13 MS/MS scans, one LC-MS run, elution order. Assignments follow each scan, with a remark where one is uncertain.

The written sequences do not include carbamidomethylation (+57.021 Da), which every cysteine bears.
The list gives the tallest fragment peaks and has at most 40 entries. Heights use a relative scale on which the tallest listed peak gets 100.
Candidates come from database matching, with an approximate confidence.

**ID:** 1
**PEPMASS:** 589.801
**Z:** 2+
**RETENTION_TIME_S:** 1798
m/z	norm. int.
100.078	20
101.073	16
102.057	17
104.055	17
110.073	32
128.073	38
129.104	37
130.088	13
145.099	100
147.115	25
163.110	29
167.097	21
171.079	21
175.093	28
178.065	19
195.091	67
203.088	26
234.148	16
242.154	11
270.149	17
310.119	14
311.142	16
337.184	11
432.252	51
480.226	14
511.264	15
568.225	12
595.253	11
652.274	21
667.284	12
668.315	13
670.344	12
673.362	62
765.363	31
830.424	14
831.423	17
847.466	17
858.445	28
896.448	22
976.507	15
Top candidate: MAENGTVEVTK
P(correct): 90%
Assignments:
mz,ion
147.12,y1
847.47,y8
976.51,y9
203.09,b2
130.09,y1-NH3
830.42,y8-NH3
175.09,a2
104.06,M immonium

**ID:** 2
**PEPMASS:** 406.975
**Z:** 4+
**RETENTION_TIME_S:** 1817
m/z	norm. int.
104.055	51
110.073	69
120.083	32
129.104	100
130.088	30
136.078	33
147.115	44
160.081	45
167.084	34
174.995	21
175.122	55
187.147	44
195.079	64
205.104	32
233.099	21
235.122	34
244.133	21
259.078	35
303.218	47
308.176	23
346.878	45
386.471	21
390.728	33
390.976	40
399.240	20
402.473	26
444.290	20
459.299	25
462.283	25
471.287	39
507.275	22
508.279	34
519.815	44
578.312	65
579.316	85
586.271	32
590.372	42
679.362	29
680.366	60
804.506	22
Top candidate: [Gln->pyro-Glu]-QM[Oxidation]ITNPHTISSIKR
P(correct): 99%
Assignments:
mz,ion
175.12,y1
303.22,y2
590.37,y5
804.51,y7
471.29,y8^2+
519.82,y9^2+
346.88,y9^3+
259.08,b2
462.28,y8-H2O^2+
195.08,b2-CH4SO
390.98,p-CH4SO^4+
402.47,p-H2O^4+
104.06,M immonium
110.07,H immonium

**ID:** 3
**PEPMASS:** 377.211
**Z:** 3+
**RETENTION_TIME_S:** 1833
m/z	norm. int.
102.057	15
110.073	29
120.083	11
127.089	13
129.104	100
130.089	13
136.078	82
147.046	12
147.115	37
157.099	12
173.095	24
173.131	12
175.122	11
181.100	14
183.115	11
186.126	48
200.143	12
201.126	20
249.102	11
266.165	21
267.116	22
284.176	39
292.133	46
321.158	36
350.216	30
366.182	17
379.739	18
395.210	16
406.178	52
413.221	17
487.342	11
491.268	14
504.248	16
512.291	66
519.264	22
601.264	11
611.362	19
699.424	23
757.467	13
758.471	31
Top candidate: YQNLVVEHK
P(correct): 99%
Assignments:
mz,ion
147.12,y1
284.18,y2
413.22,y3
512.29,y4
611.36,y5
292.13,b2
406.18,b3
519.26,b4
129.10,y1-H2O
130.09,y1-NH3
266.17,y2-H2O
395.21,y3-H2O
491.27,a4
366.18,internal-VEH
102.06,E immonium
110.07,H immonium
136.08,Y immonium

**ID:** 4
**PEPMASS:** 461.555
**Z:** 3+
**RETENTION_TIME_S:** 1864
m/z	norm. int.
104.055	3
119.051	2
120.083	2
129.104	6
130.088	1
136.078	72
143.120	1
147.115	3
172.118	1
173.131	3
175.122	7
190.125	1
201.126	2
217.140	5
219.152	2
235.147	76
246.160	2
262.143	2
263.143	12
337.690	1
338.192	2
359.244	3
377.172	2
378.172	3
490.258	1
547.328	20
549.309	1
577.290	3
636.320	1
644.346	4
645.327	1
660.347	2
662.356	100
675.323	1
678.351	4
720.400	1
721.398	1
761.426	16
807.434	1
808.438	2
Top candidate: M[Oxidation]KGVENMSIDDK
P(correct): 75%
Lower-ranked matches: MKGVENM[Oxidation]SIDDK [15%]
Assignments for the first candidate:
mz,ion
147.12,y1
262.14,y2
377.17,y3
490.26,y4
577.29,y5
675.32,b6
129.10,y1-H2O
130.09,y1-NH3
104.06,M immonium

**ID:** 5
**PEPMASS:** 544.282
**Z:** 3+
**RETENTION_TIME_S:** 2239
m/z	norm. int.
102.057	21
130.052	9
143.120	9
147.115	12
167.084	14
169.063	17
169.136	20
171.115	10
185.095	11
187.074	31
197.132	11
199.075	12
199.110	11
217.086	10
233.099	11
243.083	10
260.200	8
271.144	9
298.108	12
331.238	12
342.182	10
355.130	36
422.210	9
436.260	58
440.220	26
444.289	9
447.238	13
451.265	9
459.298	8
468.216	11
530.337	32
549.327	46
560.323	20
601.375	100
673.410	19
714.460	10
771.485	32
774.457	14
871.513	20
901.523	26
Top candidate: EMGSEPVADDVVVKR
P(correct): 60%
Lower-ranked matches: anything else [40%]
Assignments:
mz,ion
901.52,y8
451.27,y8^2+
549.33,y10^2+
243.08,b2-H2O
102.06,a1
233.10,a2

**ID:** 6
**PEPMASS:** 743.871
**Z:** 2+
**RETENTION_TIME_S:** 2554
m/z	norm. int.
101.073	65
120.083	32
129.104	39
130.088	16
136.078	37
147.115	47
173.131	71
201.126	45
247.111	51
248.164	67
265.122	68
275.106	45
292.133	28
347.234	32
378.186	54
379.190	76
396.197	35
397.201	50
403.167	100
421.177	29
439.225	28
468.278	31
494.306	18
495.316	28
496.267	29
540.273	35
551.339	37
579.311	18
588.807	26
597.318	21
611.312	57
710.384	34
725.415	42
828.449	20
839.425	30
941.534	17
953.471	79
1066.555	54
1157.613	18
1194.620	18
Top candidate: EYQLNEVATYEK
P(correct): 99%
Assignments:
mz,ion
147.12,y1
439.23,y3
540.27,y4
611.31,y5
710.38,y6
839.43,y7
953.47,y8
1066.56,y9
1194.62,y10
421.18,b3
129.10,y1-H2O
130.09,y1-NH3
588.81,y10-H2O^2+
275.11,b2-H2O
403.17,b3-H2O
265.12,a2
292.13,internal-YQ
101.07,Q immonium
136.08,Y immonium

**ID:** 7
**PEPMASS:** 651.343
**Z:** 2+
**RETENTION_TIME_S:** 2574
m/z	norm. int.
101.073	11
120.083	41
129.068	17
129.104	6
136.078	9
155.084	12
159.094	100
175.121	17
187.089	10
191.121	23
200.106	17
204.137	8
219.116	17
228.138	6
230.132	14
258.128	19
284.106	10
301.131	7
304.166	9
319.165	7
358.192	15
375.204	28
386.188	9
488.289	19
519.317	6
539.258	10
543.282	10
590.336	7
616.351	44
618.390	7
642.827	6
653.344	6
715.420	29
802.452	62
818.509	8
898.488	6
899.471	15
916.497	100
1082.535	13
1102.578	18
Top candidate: GAAWNSVQIAER
P(correct): 99%
Assignments:
mz,ion
175.12,y1
304.17,y2
375.20,y3
488.29,y4
616.35,y5
715.42,y6
802.45,y7
916.50,y8
1102.58,y9
129.07,b2
200.11,b3
386.19,b4
898.49,y8-H2O
899.47,y8-NH3
543.28,y9-NH3^2+
101.07,a2
358.19,a4
642.83,p-NH3^2+
228.14,internal-VQ
230.13,internal-AW-CO
258.13,internal-AW
301.13,internal-WN
159.09,W immonium

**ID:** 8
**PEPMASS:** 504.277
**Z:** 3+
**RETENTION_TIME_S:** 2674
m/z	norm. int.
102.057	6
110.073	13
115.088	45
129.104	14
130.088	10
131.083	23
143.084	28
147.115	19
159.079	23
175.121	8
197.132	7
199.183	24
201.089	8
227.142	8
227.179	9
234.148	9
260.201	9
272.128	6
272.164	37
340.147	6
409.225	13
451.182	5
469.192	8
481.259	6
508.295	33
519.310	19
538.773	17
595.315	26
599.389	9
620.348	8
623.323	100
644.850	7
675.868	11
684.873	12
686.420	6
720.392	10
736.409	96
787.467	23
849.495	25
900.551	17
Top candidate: AAEAMHITSPELLK
P(correct): 99%
Assignments:
mz,ion
147.12,y1
260.20,y2
599.39,y5
686.42,y6
787.47,y7
900.55,y8
519.31,y9^2+
620.35,y11^2+
684.87,y12^2+
720.39,y13^2+
143.08,b2
272.13,b3
129.10,y1-H2O
130.09,y1-NH3
675.87,y12-H2O^2+
115.09,a2
340.15,internal-AMH
469.19,internal-EAMH
102.06,E immonium
110.07,H immonium
Likely co-fragmented peptide: SAIIDVYAR (2+, m/z 504.29): b2 159.08, y1 175.12, b3 272.16, y3 409.23, y4 508.30, y5 623.32, y6 736.41, y7 849.50

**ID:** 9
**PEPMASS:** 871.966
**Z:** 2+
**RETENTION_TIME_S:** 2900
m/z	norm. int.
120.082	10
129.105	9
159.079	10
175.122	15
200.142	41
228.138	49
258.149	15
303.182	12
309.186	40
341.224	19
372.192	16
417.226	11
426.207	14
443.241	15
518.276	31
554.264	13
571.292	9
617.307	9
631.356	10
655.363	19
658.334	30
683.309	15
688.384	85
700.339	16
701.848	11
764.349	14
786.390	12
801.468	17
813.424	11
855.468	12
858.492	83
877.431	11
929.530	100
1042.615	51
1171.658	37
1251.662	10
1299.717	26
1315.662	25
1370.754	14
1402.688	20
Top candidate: NIISPNNLIM[Oxidation]SGGSGPR
P(correct): 90%
Assignments:
mz,ion
175.12,y1
617.31,y7
764.35,y8
877.43,y9
1315.66,y13
658.33,y13^2+
1402.69,y14
701.85,y14^2+
228.14,b2
341.22,b3
1251.66,y13-CH4SO
200.14,a2

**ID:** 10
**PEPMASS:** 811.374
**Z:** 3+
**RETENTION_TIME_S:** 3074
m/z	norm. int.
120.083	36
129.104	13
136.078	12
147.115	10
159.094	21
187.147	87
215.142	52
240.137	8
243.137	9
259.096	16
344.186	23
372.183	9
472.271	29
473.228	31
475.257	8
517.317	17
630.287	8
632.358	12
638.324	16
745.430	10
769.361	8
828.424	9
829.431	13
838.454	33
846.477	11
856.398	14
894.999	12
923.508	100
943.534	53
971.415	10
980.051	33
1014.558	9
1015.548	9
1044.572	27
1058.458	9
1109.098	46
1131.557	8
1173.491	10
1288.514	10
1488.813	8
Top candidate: EKYGFTTVAFDDSDSMYNDVK
P(correct): 90%
Assignments:
mz,ion
147.12,y1
475.26,y4
638.32,y5
769.36,y6
856.40,y7
1058.46,y9
1173.49,y10
1288.51,y11
129.10,y1-H2O
344.19,y3-NH3
240.14,b2-H2O
120.08,F immonium
136.08,Y immonium

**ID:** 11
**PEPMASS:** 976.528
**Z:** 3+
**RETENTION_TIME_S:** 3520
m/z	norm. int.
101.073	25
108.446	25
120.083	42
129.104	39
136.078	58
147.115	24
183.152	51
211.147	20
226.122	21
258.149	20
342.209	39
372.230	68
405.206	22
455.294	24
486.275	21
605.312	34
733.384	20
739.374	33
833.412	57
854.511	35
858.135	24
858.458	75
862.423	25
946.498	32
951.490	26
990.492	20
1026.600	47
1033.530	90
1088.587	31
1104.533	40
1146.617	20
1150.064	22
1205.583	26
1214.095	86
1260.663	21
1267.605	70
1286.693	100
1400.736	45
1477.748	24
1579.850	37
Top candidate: LKQDILSDLPSLNETNLSIDLNSEQK
P(correct): 90%
Assignments:
mz,ion
147.12,y1
833.41,y7
946.50,y8
1033.53,y9
1146.62,y10
1260.66,y11
951.49,y17^2+
1026.60,b9
129.10,y1-H2O
258.15,y2-NH3
342.21,internal-DIL
101.07,Q immonium

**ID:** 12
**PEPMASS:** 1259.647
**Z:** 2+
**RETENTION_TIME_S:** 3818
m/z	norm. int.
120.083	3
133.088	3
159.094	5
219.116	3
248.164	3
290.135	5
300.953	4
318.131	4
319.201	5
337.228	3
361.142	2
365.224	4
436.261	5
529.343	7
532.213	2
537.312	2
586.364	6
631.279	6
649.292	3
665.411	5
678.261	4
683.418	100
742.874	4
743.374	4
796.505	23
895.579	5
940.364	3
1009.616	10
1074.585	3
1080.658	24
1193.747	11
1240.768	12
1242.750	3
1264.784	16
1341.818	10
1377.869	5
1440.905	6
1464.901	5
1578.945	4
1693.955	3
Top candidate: WMSSADFDNSLAIANVLPGPIATK
P(correct): 90%
Assignments:
mz,ion
248.16,y2
319.20,y3
529.34,y5
586.36,y6
683.42,y7
796.51,y8
895.58,y9
1009.62,y10
1080.66,y11
1193.75,y12
1264.78,y13
1377.87,y14
1464.90,y15
1578.95,y16
1693.96,y17
318.13,b2
678.26,b6
940.36,b8
665.41,y7-H2O
290.14,a2
361.14,internal-SSAD
365.22,internal-LPGP
436.26,internal-PGPIA
537.31,internal-PGPIAT
120.08,F immonium
159.09,W immonium

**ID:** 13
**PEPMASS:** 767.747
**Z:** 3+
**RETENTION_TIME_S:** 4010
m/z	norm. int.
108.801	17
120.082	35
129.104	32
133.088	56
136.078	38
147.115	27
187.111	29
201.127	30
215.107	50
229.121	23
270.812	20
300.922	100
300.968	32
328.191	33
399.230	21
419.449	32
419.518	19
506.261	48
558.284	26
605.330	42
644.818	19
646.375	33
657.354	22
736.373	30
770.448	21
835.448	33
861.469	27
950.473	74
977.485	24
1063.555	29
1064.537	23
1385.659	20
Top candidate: LDVETVISGPNLLDVMVGNSTK
P(correct): 99%
Assignments:
mz,ion
147.12,y1
506.26,y5
605.33,y6
736.37,y7
835.45,y8
950.47,y9
1063.56,y10
229.12,b2
328.19,b3
558.28,b5
657.35,b6
129.10,y1-H2O
201.13,a2

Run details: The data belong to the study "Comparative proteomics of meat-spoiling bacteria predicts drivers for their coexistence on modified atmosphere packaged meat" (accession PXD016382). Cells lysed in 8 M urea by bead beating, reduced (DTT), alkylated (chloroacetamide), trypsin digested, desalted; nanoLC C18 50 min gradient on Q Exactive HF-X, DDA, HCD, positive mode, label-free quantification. Experimental condition: material: bacterial cells; medium: meat simulation medium; time: exponential growth phase. The digest was prepared with trypsin. Precursors were fragmented using HCD; instrument: Q Exactive HF-X.